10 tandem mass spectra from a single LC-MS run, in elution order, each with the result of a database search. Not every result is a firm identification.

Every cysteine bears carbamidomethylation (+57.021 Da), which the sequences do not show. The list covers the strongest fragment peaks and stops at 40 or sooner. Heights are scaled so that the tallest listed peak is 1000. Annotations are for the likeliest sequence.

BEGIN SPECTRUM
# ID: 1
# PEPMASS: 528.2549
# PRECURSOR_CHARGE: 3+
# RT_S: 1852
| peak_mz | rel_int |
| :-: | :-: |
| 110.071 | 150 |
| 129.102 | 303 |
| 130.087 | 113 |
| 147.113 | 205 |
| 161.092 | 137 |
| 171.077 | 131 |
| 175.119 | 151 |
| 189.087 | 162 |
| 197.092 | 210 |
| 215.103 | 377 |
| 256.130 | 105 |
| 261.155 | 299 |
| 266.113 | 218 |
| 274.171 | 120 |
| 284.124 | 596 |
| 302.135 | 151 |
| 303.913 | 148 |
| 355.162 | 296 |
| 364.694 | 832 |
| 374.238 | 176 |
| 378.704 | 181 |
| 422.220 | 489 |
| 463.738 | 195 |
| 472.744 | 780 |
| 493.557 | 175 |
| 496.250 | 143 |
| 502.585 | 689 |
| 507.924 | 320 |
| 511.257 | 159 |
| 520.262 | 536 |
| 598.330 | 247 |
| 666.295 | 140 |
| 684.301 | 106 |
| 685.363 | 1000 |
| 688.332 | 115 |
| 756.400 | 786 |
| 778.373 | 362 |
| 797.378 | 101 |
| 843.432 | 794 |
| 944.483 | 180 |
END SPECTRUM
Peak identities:
147.113 y1 +K
688.332 y6
129.102 y1-H2O
130.087 y1-NH3
110.071 imm(H)
Best candidate: KHPCCVLSNPDQK
Certainty: low
Alternative assignments: NKEQLSDMMMINK as its M+1 isotope (very low)
The fragments do not clearly separate these candidates.

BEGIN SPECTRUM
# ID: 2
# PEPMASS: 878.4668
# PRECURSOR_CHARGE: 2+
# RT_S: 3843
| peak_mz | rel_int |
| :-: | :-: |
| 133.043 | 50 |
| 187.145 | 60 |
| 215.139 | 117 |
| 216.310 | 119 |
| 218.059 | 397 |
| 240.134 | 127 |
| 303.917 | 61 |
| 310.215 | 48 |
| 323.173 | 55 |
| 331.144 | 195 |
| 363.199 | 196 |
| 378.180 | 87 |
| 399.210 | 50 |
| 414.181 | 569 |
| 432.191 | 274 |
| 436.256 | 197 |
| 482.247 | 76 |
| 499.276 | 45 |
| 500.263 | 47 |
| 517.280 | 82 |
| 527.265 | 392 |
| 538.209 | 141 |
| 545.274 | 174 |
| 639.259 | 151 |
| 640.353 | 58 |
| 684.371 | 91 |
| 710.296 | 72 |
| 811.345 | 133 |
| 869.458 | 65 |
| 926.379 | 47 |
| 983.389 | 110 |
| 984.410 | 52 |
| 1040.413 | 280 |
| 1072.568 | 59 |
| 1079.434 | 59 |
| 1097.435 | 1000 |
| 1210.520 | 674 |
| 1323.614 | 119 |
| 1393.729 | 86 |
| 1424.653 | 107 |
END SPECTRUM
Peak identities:
363.199 y3 +STR
1072.568 y10
684.371 b6
1393.729 b13
869.458 p-H2O++
Best candidate: IGRIEDVTPIPSDSTR
Certainty: low
Probably co-isolated: GCITIIGGGDTATCCAK, 2+, precursor 877.90. Ions: b2 218.059, b3 331.144, y3 378.180, b4 432.191, y4 538.209, b5 545.274, y5 639.259, y6 710.296, y7 811.345, y9 983.389, y10 1040.413, y11 1097.435, y12 1210.520, y14 1424.653

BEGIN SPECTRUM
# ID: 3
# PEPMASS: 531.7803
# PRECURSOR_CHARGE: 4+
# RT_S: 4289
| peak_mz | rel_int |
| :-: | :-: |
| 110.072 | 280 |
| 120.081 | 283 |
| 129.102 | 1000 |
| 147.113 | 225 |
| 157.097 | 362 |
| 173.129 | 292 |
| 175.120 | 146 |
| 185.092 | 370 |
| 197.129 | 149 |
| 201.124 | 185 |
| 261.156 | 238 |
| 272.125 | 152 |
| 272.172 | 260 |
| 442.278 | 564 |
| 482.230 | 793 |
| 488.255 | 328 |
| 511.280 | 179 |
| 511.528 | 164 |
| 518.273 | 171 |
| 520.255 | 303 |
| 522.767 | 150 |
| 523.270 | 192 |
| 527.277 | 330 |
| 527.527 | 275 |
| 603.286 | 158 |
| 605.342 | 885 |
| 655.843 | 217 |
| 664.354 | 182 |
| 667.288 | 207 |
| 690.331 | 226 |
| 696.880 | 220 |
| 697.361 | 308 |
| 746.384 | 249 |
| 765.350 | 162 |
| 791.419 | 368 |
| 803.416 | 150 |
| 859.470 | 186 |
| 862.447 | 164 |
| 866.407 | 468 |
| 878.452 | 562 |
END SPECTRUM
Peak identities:
147.113 y1 +K
261.156 y2 +N
520.255 y4 +CV
667.288 y5 +M[Oxidation]
129.102 y1-H2O
518.273 b5-NH3
746.384 b7-NH3
859.470 b8-NH3
664.354 b12-NH3++
527.277 p-H2O++++
527.527 p-NH3++++
110.072 imm(H)
Best candidate: QGIVHLDLKPENIM[Oxidation]CVNK
Certainty: low

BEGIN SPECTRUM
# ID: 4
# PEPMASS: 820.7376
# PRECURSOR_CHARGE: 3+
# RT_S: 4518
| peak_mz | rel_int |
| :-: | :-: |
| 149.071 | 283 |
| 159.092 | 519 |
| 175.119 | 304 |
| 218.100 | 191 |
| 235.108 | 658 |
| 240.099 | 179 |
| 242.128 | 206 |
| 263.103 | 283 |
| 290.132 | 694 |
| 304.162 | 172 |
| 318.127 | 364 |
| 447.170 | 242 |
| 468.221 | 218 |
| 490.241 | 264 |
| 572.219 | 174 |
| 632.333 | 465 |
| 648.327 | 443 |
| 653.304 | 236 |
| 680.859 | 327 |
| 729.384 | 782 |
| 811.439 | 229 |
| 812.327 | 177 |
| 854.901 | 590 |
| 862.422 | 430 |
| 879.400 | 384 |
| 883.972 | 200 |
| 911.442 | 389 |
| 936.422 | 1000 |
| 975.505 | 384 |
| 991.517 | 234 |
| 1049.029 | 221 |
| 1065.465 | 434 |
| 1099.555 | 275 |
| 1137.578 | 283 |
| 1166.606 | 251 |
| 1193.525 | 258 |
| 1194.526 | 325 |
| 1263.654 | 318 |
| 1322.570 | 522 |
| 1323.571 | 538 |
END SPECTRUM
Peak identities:
175.119 y1 +R
862.422 y8
975.505 y9 +I
883.972 y16++
991.517 y18++ +SQ
1049.029 y19++ +D
1099.555 y20++ +T
263.103 b2 +DF
235.108 a2
Best candidate: DFTDSQLQEGKHVIGLQMGSNR
Certainty: high
Calculated mass: 2459.1863 Da
Bond coverage: 7 of 21
Probably co-isolated: WMEQEGPEYWER, 2+, precursor 820.35. Ions: y2 304.162, b2 318.127, b3 447.170, y3 490.241, y4 653.304, y6 879.400, y7 936.422, y8 1065.465, y9 1193.525, y10 1322.570

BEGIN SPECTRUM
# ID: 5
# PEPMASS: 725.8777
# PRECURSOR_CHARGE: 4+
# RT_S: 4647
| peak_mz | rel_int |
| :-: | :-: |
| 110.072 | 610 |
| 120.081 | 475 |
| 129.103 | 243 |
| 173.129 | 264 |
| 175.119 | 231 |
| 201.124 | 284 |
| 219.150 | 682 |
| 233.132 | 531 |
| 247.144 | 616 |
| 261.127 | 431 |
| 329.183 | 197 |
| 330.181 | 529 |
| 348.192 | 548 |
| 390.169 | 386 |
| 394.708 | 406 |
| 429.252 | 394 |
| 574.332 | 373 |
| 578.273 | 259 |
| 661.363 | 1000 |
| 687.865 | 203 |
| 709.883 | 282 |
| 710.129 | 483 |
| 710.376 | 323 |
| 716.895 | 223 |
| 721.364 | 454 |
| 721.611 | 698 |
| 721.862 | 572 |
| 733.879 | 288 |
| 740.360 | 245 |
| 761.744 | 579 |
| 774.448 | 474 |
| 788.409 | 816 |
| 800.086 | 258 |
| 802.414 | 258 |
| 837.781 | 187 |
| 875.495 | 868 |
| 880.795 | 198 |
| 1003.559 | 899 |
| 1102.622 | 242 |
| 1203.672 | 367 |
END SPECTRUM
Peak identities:
175.119 y1 +R
578.273 y6
788.409 y8 +PI
394.708 y8++
733.879 y16++
802.414 y17++ +H
761.744 y23+++
800.086 y24+++ +D
880.795 y26+++ +EI
261.127 b2 +M[Oxidation]L
390.169 b3 +E
233.132 a2
709.883 p-CH4SO++++
110.072 imm(H)
710.129 p-CH4SO++++ isotope
710.376 p-CH4SO++++ 2nd isotope
Best candidate: M[Oxidation]LEIDPQKVNIHGGAVSLGHPIGMSGAR
Certainty: high
Calculated mass: 2899.4797 Da
Bond coverage: 9 of 27
Probably co-isolated: FVTVQTISGTGALR, 2+, precursor 725.41. Ions: b2 247.144, b3 348.192, y6 574.332, y7 661.363, y8 774.448, y9 875.495, y10 1003.559, y11 1102.622, y12 1203.672

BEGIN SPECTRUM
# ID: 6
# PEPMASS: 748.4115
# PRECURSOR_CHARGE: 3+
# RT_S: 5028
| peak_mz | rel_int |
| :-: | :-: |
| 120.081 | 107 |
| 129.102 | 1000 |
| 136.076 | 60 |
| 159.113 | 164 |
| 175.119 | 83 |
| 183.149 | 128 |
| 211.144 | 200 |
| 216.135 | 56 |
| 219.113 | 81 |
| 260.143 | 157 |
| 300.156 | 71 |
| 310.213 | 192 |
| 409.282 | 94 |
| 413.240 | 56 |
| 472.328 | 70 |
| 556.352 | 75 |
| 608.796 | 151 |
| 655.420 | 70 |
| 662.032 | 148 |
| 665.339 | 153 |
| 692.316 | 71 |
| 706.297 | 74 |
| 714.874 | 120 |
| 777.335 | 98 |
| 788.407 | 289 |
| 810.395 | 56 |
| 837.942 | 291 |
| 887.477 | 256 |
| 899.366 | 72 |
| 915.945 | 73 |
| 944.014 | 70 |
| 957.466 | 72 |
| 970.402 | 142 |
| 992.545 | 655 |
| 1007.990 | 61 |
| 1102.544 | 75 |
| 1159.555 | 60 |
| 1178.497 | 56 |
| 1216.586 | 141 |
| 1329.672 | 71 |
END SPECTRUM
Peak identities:
175.119 y1 +R
692.316 y6
1102.544 y11
1159.555 y12 +G
1216.586 y13 +G
608.796 y13++
1329.672 y14 +L
665.339 y14++
714.874 y15++ +V
788.407 y16++ +F
837.942 y17++ +V
887.477 y18++ +V
944.014 y19++ +L
992.545 y20++ +P
662.032 y20+++
260.143 b2 +MK
183.149 int(PL-CO)
211.144 int(PL)
310.213 int(PLV)
409.282 int(PLVV)
556.352 int(PLVVF)
655.420 int(PLVVFV)
120.081 imm(F)
Best candidate: MKPLVVFVLGGPGAGKGTQCAR
Certainty: very high
Calculated mass: 2242.2078 Da
Bond coverage: 12 of 21

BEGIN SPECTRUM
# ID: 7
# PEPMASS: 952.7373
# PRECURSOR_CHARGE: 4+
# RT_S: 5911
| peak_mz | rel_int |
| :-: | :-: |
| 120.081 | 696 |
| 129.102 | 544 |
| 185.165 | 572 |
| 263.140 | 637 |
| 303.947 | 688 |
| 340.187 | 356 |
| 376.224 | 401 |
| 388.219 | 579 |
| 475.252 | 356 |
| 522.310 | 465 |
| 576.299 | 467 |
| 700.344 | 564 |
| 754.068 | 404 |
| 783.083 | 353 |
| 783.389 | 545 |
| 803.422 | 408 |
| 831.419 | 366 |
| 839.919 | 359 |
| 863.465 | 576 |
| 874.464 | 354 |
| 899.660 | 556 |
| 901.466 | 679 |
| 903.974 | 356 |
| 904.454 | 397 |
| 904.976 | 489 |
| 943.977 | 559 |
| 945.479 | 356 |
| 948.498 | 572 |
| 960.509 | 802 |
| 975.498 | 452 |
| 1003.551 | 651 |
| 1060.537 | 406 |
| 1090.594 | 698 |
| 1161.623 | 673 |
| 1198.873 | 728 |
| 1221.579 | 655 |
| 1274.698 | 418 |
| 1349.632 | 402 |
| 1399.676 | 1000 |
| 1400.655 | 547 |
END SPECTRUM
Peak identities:
388.219 y4
475.252 y5 +S
576.299 y6 +T
803.422 y8 +QV
874.464 y9 +A
975.498 y10 +T
1221.579 y12 +DM
1349.632 y13 +Q
783.389 b15++
839.919 b16++ +L
903.974 b17++ +K
960.509 b18++ +I
901.466 b25+++
129.102 y1-H2O
831.419 b16-NH3++
948.498 p-NH3++++
340.187 int(IPE)
Best candidate: RAPSVANIGSHCDLSLKIPEISIQDMTAQVTSPSGK
Certainty: high
Calculated mass: 3806.9295 Da
Bond coverage: 13 of 35

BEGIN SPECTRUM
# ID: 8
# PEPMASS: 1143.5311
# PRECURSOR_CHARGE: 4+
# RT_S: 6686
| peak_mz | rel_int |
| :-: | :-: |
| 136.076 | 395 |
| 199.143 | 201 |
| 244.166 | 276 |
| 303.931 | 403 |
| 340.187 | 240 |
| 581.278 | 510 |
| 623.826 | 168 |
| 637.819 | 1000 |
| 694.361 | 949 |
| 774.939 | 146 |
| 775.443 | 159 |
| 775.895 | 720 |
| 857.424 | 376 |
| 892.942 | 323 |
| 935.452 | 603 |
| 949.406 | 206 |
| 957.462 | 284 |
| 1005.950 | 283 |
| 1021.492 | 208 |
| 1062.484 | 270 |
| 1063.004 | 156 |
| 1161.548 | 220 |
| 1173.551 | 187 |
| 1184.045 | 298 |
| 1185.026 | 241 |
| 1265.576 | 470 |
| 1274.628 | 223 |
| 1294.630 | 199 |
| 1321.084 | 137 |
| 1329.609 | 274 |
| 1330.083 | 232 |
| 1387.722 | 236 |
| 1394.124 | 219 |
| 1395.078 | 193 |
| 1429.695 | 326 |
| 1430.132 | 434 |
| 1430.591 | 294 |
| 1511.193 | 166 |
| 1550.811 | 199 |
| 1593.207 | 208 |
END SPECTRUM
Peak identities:
244.166 y2 +PK
949.406 y16++
1005.950 y17++ +L
1062.484 y18++ +I
1184.045 y20++ +NE
1265.576 y21++ +Y
1329.609 y22++ +Q
1394.124 y23++ +E
935.452 b7
1161.548 b9 +PE
581.278 b9++
1274.628 b10 +L
637.819 b10++
1387.722 b11 +L
694.361 b11++
775.895 b12++ +Y
857.424 b13++ +Y
892.942 b14++ +A
957.462 b15++ +E
1021.492 b16++ +Q
1321.084 y22-NH3++
340.187 int(PEL)
136.076 imm(Y)
Best candidate: RHPYFYAPELLYYAEQYNEILTQCCAEADKESCLTPK
Certainty: high
Calculated mass: 4570.0920 Da
Bond coverage: 14 of 36

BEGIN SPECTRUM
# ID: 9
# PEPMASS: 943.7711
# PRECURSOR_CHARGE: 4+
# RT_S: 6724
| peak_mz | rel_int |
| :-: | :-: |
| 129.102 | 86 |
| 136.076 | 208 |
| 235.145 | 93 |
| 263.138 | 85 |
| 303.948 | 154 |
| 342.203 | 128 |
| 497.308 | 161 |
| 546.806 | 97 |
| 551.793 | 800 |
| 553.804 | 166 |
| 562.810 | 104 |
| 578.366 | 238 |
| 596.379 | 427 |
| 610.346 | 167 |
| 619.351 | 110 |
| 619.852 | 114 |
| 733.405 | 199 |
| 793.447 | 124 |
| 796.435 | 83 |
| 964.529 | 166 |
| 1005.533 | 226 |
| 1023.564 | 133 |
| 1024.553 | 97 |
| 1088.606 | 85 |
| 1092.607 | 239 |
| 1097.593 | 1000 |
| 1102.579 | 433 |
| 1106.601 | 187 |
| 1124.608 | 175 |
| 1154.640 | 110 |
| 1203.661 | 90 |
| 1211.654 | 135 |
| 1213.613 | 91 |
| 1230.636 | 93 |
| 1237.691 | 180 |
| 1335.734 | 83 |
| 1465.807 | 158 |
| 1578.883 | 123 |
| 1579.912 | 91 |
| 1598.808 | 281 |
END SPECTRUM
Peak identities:
793.447 y6
1005.533 y8 +PD
1102.579 y9 +P
551.793 y9++
1230.636 y10 +Q
1598.808 y14
1097.593 y20++
1211.654 y22++ +DL
263.138 b2 +VY
796.435 b7
1023.564 b9 +NL
1124.608 b10 +T
562.810 b10++
1237.691 b11 +L
619.351 b11++
1465.807 b13 +ID
733.405 b13++
1578.883 b14 +L
129.102 y1-H2O
1213.613 y10-NH3
1106.601 b10-H2O
553.804 b10-H2O++
610.346 b11-H2O++
235.145 a2
342.203 int(LID)
497.308 int(PGITK)
596.379 int(PGITKV)
136.076 imm(Y)
619.852 b11++ isotope
Best candidate: VYSPHVLNLTLIDLPGITKVPVGDQPPDIEYQIK
Certainty: high
Calculated mass: 3771.0499 Da
Bond coverage: 13 of 33

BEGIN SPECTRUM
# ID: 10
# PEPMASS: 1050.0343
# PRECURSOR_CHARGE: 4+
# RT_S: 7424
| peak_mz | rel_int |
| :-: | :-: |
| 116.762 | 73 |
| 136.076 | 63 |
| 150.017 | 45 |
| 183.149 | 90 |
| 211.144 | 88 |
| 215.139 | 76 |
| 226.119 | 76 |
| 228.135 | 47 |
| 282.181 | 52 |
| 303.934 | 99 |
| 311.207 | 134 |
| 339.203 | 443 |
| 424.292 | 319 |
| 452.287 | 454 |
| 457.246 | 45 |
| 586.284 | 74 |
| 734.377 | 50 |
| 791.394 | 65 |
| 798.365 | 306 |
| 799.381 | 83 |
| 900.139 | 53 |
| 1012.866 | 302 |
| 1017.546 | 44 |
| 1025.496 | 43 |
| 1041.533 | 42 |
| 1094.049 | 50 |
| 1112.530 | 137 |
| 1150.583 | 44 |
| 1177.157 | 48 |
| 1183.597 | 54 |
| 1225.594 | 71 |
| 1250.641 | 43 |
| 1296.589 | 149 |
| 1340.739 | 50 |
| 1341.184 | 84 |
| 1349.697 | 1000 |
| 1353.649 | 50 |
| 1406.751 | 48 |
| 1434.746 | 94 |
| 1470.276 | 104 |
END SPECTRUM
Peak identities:
1183.597 y32+++
1434.746 b14
136.076 imm(Y)
Best candidate: YSVWIGGSILASLSTFQQM[Oxidation]WISKPEYDEAGPSIVHRK
Certainty: low
Probably co-isolated: LPAGLPTSLLTLYLDNNKISNIPDEYFK, 3+, precursor 1050.56. Ions: b2 211.144, b3 282.181, b4 339.203, b5 452.287, y3 457.246, y4 586.284, y6 798.365, y8 1025.496, y9 1112.530

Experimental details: The sample derives from Mus musculus. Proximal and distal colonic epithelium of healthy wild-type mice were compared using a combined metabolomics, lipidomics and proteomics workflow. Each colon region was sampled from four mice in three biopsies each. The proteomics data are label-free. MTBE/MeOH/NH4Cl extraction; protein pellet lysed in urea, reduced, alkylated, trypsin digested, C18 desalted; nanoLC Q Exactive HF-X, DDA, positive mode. Sample details: genotype: wild type; health: healthy. Enzyme: trypsin. Recorded with HCD fragmentation (instrument: Q Exactive HF-X).